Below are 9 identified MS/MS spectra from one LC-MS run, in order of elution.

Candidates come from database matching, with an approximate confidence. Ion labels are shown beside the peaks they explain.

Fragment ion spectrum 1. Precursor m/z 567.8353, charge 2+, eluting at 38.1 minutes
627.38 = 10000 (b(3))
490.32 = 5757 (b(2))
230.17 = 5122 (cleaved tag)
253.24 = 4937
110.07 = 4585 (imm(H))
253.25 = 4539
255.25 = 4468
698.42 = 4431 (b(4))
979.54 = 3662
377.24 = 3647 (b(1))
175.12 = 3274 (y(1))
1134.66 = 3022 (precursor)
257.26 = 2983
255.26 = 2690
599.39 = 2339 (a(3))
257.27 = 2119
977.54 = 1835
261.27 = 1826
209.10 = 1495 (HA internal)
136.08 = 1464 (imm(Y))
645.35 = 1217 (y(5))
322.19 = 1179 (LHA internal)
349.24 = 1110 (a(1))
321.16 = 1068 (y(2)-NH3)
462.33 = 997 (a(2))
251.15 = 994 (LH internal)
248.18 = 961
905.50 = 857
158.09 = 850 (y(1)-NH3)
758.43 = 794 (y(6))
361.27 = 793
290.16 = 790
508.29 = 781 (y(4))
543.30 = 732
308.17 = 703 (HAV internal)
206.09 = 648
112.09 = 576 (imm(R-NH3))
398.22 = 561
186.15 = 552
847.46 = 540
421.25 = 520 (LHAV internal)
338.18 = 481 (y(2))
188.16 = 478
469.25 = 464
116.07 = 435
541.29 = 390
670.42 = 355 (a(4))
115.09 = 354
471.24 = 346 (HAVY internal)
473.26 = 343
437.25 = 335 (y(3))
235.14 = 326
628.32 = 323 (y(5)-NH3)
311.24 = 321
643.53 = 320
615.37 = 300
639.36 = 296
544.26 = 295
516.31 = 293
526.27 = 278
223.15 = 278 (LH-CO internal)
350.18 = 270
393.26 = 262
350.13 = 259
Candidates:
1. (tmt)-FLHAVYR (confidence 0.99)

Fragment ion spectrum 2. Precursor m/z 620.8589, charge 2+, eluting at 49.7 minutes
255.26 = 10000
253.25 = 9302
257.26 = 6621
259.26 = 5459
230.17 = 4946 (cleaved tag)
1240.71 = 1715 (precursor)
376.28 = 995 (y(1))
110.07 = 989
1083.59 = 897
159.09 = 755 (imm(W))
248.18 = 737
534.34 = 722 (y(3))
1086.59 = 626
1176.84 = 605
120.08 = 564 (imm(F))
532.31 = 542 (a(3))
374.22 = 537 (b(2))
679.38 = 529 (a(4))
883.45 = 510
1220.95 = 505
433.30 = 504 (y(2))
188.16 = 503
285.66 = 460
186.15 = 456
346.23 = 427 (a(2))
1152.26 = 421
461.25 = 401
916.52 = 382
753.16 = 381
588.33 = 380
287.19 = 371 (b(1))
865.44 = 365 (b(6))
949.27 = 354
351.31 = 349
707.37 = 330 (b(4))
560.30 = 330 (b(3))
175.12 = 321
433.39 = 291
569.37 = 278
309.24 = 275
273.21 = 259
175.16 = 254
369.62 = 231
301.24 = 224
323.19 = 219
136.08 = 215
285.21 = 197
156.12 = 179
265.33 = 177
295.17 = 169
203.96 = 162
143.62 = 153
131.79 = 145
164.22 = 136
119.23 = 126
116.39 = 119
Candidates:
1. (tmt)-GSWFTGK(tmt) (confidence 0.90)

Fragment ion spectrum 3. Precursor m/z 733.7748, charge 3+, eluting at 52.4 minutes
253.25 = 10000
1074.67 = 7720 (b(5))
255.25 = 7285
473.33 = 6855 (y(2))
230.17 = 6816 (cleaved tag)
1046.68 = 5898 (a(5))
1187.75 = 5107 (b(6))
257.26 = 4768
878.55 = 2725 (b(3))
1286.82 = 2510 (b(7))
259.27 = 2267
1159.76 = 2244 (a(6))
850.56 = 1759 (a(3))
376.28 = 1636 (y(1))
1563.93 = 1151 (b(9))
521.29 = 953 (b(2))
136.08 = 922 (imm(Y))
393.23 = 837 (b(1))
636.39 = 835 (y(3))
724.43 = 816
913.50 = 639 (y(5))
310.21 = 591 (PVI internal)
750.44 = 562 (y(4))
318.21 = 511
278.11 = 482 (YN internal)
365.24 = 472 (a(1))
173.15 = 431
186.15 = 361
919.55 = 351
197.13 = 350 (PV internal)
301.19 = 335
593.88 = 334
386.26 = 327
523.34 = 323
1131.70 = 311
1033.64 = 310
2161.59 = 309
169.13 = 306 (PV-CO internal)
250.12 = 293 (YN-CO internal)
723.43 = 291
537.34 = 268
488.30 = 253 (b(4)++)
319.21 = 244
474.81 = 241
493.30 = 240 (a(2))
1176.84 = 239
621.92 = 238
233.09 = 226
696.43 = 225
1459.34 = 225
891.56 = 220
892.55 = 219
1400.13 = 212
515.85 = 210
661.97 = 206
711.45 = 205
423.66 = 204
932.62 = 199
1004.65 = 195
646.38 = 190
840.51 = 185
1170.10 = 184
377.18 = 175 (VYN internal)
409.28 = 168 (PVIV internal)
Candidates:
1. (tmt)-YQK(tmt)PVIVYNYPK(tmt) (confidence 0.99)

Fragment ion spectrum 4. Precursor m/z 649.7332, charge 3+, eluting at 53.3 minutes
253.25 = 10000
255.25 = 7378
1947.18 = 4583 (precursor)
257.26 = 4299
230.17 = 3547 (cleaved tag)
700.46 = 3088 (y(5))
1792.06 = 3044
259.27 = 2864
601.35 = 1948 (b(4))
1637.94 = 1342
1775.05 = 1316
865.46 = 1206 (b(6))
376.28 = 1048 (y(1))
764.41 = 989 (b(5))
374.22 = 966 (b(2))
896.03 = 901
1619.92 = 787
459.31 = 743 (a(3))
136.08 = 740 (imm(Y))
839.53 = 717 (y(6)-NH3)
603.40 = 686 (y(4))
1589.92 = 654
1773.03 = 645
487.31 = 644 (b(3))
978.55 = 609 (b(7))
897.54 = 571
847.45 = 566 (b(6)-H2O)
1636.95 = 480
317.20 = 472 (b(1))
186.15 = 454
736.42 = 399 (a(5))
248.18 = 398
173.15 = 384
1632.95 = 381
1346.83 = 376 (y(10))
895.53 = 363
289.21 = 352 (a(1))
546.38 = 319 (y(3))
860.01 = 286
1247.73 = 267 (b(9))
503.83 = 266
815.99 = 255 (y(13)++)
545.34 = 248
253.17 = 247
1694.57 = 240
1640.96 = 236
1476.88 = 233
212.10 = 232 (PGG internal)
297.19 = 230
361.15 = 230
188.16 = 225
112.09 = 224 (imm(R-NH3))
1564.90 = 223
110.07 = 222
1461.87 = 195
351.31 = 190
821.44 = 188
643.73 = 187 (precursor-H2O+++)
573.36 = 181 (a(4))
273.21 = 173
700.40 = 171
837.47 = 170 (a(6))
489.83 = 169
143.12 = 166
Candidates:
1. (tmt)-SGINYTIIRPGGLK(tmt) (confidence 0.99)

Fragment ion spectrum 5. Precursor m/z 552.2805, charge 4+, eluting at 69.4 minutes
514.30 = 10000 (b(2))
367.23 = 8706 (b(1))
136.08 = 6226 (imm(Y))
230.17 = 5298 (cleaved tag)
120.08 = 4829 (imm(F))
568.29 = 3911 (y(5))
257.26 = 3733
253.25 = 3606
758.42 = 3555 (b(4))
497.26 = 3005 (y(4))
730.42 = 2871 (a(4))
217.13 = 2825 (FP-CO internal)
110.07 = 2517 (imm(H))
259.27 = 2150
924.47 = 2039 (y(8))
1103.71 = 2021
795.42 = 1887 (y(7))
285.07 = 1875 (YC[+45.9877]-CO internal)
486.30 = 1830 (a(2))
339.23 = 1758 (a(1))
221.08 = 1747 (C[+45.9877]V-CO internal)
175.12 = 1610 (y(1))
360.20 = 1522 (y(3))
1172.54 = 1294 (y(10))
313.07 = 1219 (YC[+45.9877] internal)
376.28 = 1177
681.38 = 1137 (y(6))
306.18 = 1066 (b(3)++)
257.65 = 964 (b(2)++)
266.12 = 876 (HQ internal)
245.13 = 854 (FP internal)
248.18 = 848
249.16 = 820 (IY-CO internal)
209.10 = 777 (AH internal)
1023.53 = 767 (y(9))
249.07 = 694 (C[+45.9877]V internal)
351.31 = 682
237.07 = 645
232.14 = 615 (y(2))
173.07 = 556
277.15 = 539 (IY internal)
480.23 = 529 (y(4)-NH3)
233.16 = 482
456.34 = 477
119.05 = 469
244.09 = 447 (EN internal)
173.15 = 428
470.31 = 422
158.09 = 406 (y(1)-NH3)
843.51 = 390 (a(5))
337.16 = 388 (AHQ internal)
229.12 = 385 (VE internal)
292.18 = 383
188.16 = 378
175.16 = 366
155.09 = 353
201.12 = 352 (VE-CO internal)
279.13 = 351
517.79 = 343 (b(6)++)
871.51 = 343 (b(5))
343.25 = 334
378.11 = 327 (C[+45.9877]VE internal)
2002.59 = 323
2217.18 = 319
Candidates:
1. [+229.1629]-HFPFIYC[+45.9877]VENLAHQGR (confidence 0.90)

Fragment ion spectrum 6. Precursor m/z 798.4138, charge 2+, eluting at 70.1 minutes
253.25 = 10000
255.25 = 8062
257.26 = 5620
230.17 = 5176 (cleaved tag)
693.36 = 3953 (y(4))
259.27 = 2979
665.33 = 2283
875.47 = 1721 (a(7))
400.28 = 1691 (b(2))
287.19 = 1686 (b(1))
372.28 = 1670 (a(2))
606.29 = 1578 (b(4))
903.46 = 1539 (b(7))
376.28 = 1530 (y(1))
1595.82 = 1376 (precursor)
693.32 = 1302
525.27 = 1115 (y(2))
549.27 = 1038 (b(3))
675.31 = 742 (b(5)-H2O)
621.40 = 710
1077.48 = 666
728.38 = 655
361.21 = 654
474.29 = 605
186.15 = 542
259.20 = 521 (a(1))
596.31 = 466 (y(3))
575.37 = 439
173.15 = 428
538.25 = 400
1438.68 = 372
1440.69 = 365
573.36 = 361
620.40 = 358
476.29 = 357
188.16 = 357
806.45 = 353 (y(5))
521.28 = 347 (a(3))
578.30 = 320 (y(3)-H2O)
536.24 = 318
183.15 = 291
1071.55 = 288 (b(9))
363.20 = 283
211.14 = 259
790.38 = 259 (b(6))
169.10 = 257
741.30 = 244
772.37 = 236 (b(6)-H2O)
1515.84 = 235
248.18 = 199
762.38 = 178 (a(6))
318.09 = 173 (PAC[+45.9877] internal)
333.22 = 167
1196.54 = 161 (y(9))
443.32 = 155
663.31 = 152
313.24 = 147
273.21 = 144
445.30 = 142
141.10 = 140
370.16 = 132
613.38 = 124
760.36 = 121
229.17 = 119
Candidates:
1. [+229.1629]-GLC[+45.9877]GSPLPAC[+45.9877]K[+229.1629] (confidence 0.90)

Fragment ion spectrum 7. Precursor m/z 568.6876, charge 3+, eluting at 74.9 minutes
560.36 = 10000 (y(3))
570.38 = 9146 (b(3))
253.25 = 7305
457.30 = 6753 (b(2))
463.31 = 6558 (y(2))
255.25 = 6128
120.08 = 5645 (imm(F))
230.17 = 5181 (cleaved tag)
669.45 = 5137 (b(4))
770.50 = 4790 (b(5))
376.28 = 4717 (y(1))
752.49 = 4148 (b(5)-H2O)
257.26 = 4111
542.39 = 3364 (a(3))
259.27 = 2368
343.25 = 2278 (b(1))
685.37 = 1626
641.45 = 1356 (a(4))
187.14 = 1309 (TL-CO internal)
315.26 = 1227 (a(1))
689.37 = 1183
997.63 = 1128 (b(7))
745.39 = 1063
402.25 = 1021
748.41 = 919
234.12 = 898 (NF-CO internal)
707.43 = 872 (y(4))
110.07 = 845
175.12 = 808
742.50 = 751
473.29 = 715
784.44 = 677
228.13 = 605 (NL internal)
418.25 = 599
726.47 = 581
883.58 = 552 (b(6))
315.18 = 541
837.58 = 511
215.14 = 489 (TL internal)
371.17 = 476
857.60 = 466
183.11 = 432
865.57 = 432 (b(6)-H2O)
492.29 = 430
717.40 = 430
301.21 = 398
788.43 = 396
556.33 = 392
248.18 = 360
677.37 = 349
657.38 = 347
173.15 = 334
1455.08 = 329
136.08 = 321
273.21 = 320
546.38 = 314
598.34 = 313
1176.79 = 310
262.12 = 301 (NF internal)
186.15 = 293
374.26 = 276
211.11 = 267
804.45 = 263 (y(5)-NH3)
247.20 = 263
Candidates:
1. (tmt)-INLVTLNFPSK(tmt) (confidence 0.99)
Likely interfering peptide: (tmt)-LSSGDVFVILAGHPVAVK(tmt) [z=4] - y(3) at 546.38; b(5) at 689.37; y(5) at 742.50; b(6) at 788.43

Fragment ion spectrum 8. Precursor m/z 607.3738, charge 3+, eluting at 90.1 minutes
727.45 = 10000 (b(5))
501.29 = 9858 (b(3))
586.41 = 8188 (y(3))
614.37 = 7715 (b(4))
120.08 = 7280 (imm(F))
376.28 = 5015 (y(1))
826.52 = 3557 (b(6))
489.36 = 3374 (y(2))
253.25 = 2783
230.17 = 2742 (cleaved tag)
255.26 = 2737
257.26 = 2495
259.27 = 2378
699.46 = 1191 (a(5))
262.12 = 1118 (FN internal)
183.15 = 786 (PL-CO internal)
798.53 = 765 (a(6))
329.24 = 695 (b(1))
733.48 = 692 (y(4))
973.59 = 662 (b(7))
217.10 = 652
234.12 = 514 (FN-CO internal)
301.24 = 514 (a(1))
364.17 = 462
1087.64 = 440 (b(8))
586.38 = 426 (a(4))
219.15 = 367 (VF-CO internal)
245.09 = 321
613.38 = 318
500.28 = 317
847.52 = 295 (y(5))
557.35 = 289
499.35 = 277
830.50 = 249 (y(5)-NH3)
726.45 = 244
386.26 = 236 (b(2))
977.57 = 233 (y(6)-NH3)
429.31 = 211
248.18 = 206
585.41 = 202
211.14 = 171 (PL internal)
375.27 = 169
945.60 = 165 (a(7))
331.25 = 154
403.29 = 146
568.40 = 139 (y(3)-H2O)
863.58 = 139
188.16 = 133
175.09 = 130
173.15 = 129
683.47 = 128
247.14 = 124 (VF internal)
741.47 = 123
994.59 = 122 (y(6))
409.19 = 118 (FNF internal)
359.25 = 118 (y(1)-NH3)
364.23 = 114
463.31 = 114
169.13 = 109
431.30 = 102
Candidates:
1. (tmt)-VGDILVFNFPLK(tmt) (confidence 0.99)

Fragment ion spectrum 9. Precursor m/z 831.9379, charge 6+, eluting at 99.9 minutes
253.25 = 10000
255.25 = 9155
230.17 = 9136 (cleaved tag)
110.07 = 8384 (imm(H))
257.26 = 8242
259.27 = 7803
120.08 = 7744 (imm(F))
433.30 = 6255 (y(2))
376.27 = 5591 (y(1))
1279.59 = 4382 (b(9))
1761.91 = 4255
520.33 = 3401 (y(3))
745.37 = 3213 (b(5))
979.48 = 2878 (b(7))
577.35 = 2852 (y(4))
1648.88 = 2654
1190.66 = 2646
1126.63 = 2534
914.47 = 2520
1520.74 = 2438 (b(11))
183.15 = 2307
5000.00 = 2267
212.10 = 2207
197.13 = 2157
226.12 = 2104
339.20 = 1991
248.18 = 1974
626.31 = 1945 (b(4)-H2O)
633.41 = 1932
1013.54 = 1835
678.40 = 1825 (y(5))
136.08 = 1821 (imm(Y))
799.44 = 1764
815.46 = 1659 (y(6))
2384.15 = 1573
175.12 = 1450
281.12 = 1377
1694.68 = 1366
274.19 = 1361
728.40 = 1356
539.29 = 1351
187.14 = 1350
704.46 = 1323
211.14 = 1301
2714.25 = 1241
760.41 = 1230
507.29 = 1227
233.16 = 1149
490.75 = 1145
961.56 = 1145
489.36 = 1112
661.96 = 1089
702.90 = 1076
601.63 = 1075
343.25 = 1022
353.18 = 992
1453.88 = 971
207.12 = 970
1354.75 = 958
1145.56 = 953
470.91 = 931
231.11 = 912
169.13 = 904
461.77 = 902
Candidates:
1. (tmt)-DGQNTPHYHLQFFTLEPNSVFLPVLLHAAM(ox)VFYVHTGSGK(tmt) (confidence 0.90)

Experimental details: The sample comes from Lathyrus oleraceus subsp. oleraceus. Sample details: material: seed protein isolate. Protease: trypsin. Analysis was carried out on Q Exactive.